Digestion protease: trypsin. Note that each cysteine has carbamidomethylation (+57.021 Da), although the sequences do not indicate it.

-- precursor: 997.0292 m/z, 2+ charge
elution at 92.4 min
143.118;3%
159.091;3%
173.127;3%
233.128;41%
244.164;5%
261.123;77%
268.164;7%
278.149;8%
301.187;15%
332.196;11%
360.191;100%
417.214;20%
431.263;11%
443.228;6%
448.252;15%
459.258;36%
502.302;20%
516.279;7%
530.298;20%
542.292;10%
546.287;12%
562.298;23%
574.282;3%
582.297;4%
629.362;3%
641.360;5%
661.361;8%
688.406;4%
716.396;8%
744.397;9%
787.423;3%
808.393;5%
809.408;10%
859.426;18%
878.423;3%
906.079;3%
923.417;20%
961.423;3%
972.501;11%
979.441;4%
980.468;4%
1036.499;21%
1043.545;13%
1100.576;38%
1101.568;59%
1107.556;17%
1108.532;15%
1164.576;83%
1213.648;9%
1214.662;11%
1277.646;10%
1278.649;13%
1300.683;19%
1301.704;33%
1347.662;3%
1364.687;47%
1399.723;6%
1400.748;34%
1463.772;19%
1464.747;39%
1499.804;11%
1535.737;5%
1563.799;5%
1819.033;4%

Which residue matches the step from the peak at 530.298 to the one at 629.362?
Observed difference: 99.064. Matching residue: valine (V). Residue mass: 99.068.

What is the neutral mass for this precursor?
1992.044 Da. Working: subtract the proton mass 1.00728 from the m/z, then multiply by 2.

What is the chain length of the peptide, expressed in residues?
The peptide has 19 residues.

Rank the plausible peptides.
- GIPYVVSLGALDM[+15.9949]VNFGPK (near certain, 99%)

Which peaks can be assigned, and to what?
143.118 = a2 | 244.164 = y2 | 268.164 = b3 | 301.187 = y3 | 360.191 = internal PYV | 448.252 = y4 | 459.258 = internal PYVV | 502.302 = a5 | 530.298 = b5 | 546.287 = internal PYVVS | 562.298 = y5 | 574.282 = y11-17^2 | 629.362 = b6 | 661.361 = y6 | 716.396 = b7 | 744.397 = y7-64 | 808.393 = y7 | 859.426 = y8-64 | 923.417 = y8 | 1036.499 = y9 | 1043.545 = y10-64 | 1107.556 = y10 | 1164.576 = y11 | 1213.648 = y12-64 | 1277.646 = y12 | 1278.649 = y12 13C | 1300.683 = y13-64 | 1347.662 = y13-17 | 1364.687 = y13 | 1463.772 = y14